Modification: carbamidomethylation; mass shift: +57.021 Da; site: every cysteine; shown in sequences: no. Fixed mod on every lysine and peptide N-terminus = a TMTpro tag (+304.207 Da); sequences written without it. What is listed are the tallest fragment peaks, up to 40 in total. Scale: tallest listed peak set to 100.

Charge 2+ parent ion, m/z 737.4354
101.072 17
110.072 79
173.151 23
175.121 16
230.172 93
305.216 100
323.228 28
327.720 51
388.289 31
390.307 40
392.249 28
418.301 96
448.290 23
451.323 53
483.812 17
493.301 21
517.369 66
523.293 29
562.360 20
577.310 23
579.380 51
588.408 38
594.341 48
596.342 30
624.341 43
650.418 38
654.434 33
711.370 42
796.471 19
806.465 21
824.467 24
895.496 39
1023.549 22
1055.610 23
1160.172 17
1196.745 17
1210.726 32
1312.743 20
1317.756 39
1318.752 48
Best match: SMTSLAQK 0.99
Modified residues: only the fixed ones
Molecular formula: C51[13C]14H114N12[15N]4O19S
Matched intensity: 36%
Cleavages seen: 7 of 7
Source protein: DmX-like protein 1 (Dmxl1, Q6PNC0)
Position in protein: 1283-1290
Organism: Mus musculus
Observed mass: 1472.856 Da
Order taken from the database: none
What each peak is:
mz,ion
101.072,imm Q
305.216,intact tag
392.249,b1
451.323,y1
523.293,b2
562.360,y2-17
579.380,y2
596.342,a3
624.341,b3
650.418,y3
711.370,b4
824.467,b5
895.496,b6
1023.549,b7

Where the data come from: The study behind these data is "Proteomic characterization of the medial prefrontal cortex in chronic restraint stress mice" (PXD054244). Biological source: Mus musculus. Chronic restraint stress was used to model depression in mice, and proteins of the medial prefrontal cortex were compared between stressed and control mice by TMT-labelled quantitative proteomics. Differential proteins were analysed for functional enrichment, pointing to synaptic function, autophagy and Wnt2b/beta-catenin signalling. Conditions of this sample: material: medial prefrontal cortex. Protease used: trypsin. MS used: Orbitrap Fusion Lumos.